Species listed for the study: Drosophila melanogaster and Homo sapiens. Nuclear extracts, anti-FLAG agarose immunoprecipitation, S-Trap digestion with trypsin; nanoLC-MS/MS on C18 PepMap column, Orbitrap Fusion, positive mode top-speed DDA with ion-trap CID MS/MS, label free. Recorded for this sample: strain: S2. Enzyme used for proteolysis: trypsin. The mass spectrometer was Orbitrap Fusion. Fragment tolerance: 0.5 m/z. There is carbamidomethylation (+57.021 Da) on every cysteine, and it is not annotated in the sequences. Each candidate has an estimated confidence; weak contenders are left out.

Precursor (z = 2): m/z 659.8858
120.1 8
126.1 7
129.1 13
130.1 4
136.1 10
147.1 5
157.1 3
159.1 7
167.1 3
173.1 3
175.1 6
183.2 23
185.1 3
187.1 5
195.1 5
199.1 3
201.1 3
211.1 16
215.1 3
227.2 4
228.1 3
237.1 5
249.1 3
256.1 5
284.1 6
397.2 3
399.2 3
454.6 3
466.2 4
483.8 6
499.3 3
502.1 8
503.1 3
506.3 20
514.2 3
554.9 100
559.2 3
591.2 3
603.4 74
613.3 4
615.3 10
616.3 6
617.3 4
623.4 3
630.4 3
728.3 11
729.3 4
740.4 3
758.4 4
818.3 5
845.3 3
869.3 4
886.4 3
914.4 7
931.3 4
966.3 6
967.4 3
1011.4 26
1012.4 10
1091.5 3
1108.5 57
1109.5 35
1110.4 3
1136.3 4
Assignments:
  175.1 y1 +R
  502.1 y4 +AQQ
  615.3 y5 +I
  728.3 y6 +L
  914.4 y7 +W
  1011.4 y8 +P
  506.3 y8^2
  1108.5 y9 +P
  554.9 y9^2
  603.4 y10^2 +P
  211.1 b2 +IP
  591.2 b5 +PPW
  157.1 y1-H2O
  1091.5 y9-NH3
  183.2 a2
  159.1 imm W
  503.1 y4 M+1
  729.3 y6 M+1
  1012.4 y8 M+1
  1109.5 y9 M+1
Best hit: IPPPWLIAQQR - 0.99
Modified residues: none | Elemental formula: C63H99N17O14 | Theoretical neutral mass: 1317.7557 Da | Cleavages seen: 8 of 10 | From protein: LD45152p (Sf3b2, Q9VQK7) | Protein's organism: Drosophila melanogaster | Order not fixed by the main ion series: A8-Q10